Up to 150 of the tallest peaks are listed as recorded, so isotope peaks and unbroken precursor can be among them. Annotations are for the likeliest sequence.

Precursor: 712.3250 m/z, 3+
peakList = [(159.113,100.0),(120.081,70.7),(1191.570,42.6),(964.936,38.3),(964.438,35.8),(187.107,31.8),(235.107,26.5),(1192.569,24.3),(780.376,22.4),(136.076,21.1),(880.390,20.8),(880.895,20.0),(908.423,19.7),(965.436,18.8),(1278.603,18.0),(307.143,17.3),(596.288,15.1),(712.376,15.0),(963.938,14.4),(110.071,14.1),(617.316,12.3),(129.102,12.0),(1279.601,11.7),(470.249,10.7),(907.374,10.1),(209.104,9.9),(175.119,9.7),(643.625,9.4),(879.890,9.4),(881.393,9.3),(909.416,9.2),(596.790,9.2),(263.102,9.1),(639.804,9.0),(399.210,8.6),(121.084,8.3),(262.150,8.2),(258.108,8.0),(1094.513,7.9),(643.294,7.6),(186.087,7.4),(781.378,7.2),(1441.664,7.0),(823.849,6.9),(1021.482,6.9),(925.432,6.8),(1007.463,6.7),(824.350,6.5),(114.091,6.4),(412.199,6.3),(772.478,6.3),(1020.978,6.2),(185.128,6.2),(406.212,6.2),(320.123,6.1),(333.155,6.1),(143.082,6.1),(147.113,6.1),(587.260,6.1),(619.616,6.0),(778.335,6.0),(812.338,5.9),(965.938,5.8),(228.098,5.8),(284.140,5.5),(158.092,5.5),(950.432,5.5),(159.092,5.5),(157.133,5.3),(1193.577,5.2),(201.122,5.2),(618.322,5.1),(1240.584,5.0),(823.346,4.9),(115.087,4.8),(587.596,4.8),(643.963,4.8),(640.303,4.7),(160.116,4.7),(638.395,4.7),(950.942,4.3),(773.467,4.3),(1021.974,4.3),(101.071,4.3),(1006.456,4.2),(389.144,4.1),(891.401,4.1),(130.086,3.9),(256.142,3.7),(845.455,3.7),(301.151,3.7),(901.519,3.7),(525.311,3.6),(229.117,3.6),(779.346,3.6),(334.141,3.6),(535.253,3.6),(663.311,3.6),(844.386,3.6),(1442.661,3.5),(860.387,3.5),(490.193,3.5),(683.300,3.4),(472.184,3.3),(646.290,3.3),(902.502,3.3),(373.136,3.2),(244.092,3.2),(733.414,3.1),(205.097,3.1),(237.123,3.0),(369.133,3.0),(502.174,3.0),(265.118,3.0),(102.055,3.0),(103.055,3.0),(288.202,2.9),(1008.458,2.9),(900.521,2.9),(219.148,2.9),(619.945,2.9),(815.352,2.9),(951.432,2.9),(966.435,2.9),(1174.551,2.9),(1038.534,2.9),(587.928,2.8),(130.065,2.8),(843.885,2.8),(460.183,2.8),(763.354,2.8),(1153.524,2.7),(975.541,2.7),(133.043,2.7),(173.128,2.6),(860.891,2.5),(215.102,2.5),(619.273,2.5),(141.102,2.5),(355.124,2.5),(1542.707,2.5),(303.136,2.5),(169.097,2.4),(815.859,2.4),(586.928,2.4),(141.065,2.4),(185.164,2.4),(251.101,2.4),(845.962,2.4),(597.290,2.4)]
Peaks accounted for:
m/z 101.071: immonium Q
m/z 110.071: immonium H
m/z 120.081: immonium F
m/z 121.084: immonium F isotope
m/z 136.076: immonium Y
m/z 158.092: y1-NH3
m/z 159.092: immonium W
m/z 159.113: a2
m/z 160.116: a2 isotope
m/z 169.097: b2-H2O
m/z 175.119: y1
m/z 187.107: b2
m/z 205.097: int(FG)
m/z 209.104: int(AH)
m/z 215.102: int(VD)
m/z 235.107: int(DF-CO)
m/z 237.123: int(TY-CO)
m/z 251.101: int(YS)
m/z 256.142: int(PW-CO)
m/z 262.150: y2
m/z 263.102: int(DF)
m/z 265.118: int(TY)
m/z 284.140: int(PW)
m/z 320.123: int(DFG)
m/z 399.210: y3
m/z 412.199: int(PWQ)
m/z 470.249: y4
m/z 596.288: y9^2
m/z 596.790: y9^2 isotope
m/z 597.290: y9^2 2nd isotope
m/z 617.316: y5
m/z 618.322: y5 isotope
m/z 639.804: y10^2
m/z 640.303: y10^2 isotope
m/z 763.354: y6-NH3
m/z 780.376: y6
m/z 781.378: y6 isotope
m/z 843.885: y14^2
m/z 844.386: y14^2 isotope
m/z 891.401: y7-NH3
m/z 1094.513: y8
m/z 1174.551: y9-NH3
m/z 1191.570: y9
m/z 1192.569: y9 isotope
m/z 1193.577: y9 2nd isotope
m/z 1278.603: y10
m/z 1279.601: y10 isotope
m/z 1441.664: y11
m/z 1442.661: y11 isotope
m/z 1542.707: y12
Candidates: {"SVDFGSTYSPWQYFAHSR": 0.99}
PTMs: none
Molecular formula: C99H131N25O29
Precursor mass error: -0.6 ppm
Intensity explained: 50%
Protein match: Laminin subunit alpha-3 (Lama3, Q61789)
Protein's organism: Mus musculus
Precursor neutral mass: 2133.953 Da

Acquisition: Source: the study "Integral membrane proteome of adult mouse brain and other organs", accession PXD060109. Source organism: Mus musculus. Conditions of this sample: genotype: wild type; material: lung; extract: integral membrane fraction (carbonate-extracted); time: adult. Proteolysis: trypsin.